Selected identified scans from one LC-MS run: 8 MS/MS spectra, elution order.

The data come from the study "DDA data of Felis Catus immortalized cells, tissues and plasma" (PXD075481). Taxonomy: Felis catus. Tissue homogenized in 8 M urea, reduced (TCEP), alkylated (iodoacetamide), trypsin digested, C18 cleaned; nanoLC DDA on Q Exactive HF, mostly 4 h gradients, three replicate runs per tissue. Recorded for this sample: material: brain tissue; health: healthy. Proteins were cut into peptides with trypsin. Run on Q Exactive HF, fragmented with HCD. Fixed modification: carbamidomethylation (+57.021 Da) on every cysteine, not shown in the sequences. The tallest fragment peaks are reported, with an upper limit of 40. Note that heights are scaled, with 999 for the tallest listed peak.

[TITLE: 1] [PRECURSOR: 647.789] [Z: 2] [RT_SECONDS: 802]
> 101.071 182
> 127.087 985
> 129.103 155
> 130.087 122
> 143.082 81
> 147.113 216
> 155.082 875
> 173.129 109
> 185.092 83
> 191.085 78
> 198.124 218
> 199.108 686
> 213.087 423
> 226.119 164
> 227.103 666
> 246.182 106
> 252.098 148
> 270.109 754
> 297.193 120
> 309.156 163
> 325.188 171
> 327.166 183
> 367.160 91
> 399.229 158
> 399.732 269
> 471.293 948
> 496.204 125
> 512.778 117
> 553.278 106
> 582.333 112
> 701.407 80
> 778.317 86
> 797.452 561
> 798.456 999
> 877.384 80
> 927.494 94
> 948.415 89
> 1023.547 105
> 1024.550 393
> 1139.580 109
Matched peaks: 778.32 y6; 877.38 y7; 948.42 y8; 191.09 a2; 101.07 Q immonium
Assignment: SMQAVEECGQR
Assignment confidence: high, 90%
Mods: only the fixed ones
Bonds covered: 3 of 10
Species: Felis catus
Measured neutral mass: 1293.563 Da
Order not fixed by the main ion series: S1-Q3, E6-R11
Apparently also in the isolation window: GPDPEPTQPGAVK, 2+, precursor 646.82. Ions: 147.11 y1; 155.08 b2; 246.18 y2; 270.11 b3; 367.16 b4; 471.29 y5; 496.20 b5; 797.45 y8; 1023.55 y10

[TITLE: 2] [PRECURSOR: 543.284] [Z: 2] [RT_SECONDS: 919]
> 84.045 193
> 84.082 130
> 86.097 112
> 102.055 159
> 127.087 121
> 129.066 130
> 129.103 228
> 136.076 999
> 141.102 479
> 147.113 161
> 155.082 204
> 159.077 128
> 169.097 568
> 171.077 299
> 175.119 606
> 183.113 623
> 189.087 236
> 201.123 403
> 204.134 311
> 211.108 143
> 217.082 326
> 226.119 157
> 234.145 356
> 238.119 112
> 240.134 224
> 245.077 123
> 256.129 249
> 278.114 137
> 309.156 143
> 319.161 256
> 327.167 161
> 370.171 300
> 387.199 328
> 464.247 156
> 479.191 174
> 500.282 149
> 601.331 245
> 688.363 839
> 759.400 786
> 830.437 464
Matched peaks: 175.12 y1; 387.20 y3; 500.28 y4; 601.33 y5; 688.36 y6; 759.40 y7; 830.44 y8; 464.25 y9++; 159.08 b2; 256.13 b3; 327.17 b4; 370.17 y3-NH3; 238.12 b3-H2O; 309.16 b4-H2O; 127.09 int GP-CO; 141.10 int PA-CO; 155.08 int GP; 169.10 int PA; 171.08 int ST-H2O; 189.09 int ST; 226.12 int GPA; 240.13 int PAA; 86.10 L/I immonium
Assignment: TGPAASTLPDR
Assignment confidence: very high, 99%
Mods: none
Bonds covered: 8 of 10
Species: Felis catus
Measured neutral mass: 1084.553 Da
Order not fixed by the main ion series: T1-G2, P9-D10

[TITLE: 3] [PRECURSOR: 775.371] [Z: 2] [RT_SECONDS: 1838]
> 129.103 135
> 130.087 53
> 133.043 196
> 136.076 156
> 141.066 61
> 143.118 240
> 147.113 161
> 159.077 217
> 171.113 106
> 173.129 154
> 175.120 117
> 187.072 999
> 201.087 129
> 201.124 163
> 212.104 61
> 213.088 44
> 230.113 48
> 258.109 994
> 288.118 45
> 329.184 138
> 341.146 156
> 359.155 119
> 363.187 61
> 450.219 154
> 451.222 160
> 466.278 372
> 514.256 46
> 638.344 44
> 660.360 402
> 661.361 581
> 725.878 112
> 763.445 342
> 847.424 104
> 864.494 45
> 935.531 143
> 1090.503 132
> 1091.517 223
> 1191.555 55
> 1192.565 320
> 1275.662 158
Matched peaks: 175.12 y1; 466.28 y4; 763.45 y7; 864.49 y8; 935.53 y9; 1275.66 y13; 638.34 y13++; 133.04 C(cam) immonium
Assignment: GGCPGGEATPSLPPPR
Assignment confidence: high, 90%
Mods: only the fixed ones
Bonds covered: 6 of 15
Species: Felis catus
Measured neutral mass: 1548.727 Da
Order not fixed by the main ion series: G1-C3, P4-E7, P10-L12

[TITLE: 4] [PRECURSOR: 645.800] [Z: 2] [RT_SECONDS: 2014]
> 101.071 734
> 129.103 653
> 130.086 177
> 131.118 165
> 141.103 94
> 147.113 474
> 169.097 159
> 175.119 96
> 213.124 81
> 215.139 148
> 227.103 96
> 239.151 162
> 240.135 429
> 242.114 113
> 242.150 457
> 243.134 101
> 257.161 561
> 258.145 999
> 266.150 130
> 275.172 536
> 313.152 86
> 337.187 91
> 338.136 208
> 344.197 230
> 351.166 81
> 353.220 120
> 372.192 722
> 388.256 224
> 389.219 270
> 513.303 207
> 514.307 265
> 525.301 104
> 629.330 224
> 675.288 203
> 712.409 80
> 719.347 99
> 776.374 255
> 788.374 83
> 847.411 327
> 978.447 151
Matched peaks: 175.12 y1; 719.35 y6; 776.37 y7; 847.41 y8; 978.45 y9; 242.11 b3; 313.15 b4
Assignment: SGPAMAGPLSSCR
Assignment confidence: high, 90%
Mods: only the fixed ones
Bonds covered: 6 of 12
Species: Felis catus
Measured neutral mass: 1289.585 Da
Order not fixed by the main ion series: S1-P3, P8-C12

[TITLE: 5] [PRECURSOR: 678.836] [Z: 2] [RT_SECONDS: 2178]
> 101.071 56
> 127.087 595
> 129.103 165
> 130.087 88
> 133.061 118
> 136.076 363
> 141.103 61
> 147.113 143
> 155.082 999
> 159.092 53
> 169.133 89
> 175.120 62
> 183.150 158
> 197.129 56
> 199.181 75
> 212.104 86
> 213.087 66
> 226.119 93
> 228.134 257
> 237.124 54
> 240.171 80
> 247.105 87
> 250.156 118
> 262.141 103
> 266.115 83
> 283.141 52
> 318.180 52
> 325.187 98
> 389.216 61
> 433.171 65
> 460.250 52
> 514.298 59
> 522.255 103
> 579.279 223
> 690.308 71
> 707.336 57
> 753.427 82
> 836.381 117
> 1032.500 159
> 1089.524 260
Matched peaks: 147.11 y1; 262.14 y2; 522.26 y4; 579.28 y5; 707.34 y6; 836.38 y7; 1032.50 y9; 1089.52 y10; 155.08 b2; 325.19 b4; 129.10 y1-H2O; 130.09 y1-NH3; 690.31 y6-NH3; 250.16 b3-H2O; 127.09 a2; 240.17 a3; 169.13 int PV-CO; 197.13 int PV; 283.14 int QGP; 433.17 int GPYD; 101.07 Q immonium; 136.08 Y immonium
Assignment: GPIGPVEQGPYDK
Assignment confidence: high, 90%
Mods: none
Bonds covered: 9 of 12
Species: Felis catus
Measured neutral mass: 1355.657 Da
Order not fixed by the main ion series: G1-P2, P5-V6, P10-Y11

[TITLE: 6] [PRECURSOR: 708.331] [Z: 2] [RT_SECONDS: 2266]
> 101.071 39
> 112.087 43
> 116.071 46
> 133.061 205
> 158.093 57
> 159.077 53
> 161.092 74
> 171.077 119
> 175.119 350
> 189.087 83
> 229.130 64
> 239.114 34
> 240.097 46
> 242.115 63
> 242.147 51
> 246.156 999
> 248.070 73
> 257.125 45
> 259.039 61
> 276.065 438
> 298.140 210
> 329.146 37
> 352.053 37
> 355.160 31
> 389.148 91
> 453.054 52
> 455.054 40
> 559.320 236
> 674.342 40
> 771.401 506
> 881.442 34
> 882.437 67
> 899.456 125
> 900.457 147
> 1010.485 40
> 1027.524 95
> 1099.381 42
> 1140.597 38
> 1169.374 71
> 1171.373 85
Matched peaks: 175.12 y1; 559.32 y5; 674.34 y6; 771.40 y7; 899.46 y8; 1027.52 y9; 1140.60 y10; 276.07 b2; 389.15 b3; 158.09 y1-NH3; 881.44 y8-H2O; 882.44 y8-NH3; 1010.49 y9-NH3; 248.07 a2; 229.13 int QQ-CO; 257.13 int QQ; 355.16 int PDAA; 101.07 Q immonium; 112.09 R-NH3 immonium
Assignment: DCLQQPDAALER
Assignment confidence: very high, 99%
Mods: only the fixed ones
Bonds covered: 7 of 11
Species: Felis catus
Measured neutral mass: 1414.647 Da
Order not fixed by the main ion series: D1-C2, A8-E11

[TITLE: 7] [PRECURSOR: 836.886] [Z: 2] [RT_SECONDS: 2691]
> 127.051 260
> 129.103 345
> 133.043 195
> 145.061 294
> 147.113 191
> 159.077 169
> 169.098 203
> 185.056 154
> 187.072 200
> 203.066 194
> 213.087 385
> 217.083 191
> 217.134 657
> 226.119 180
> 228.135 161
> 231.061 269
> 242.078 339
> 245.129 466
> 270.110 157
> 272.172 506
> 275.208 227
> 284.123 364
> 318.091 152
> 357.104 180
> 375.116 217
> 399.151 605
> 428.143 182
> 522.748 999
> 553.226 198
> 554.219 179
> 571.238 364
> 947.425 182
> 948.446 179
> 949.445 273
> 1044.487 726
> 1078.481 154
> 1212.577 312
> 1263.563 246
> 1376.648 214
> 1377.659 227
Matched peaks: 147.11 y1; 947.43 y9; 1044.49 y10; 522.75 y10++; 1212.58 y12; 217.08 b2; 129.10 y1-H2O
Assignment: SEPFPAPPEDDTATAK
Assignment confidence: high, 90%
Mods: none
Bonds covered: 5 of 15
Species: Felis catus
Measured neutral mass: 1671.757 Da
Order not fixed by the main ion series: S1-E2, P3-F4, P5-A6, P8-A15

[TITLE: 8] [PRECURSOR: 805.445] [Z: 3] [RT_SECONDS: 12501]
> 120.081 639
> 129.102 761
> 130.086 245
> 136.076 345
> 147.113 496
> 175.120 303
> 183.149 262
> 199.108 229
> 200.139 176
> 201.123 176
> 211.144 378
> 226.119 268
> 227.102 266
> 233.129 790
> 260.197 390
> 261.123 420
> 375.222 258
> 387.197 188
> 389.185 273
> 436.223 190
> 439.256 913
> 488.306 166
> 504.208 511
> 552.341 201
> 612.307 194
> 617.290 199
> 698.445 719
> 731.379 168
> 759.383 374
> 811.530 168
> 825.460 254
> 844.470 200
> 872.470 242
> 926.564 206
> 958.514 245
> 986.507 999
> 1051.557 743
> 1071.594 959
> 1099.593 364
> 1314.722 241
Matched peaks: 147.11 y1; 260.20 y2; 375.22 y3; 488.31 y4; 698.45 y6; 811.53 y7; 926.56 y8; 1314.72 y11; 387.20 b3; 612.31 b5; 759.38 b6; 872.47 b7; 986.51 b8; 1099.59 b9; 129.10 y1-H2O; 130.09 y1-NH3; 844.47 a7; 958.51 a8; 1071.59 a9; 183.15 int LP-CO; 211.14 int LP; 226.12 int PQ; 233.13 int PY-CO; 261.12 int PY; 389.19 int PYQ; 439.26 int DLPL; 504.21 int PYQD; 552.34 int PLLDI; 617.29 int PYQDL; 120.08 F immonium; 136.08 Y immonium
Assignment: TERPQFLNLPYQDLPLLDIK with an M+1 precursor
Assignment confidence: high, 90%
Mods: none
Bonds covered: 13 of 19
Measured neutral mass: 2413.313 Da (M+1 peak)
Order not fixed by the main ion series: T1-R3, P4-Q5, P10-Q12, P15-L16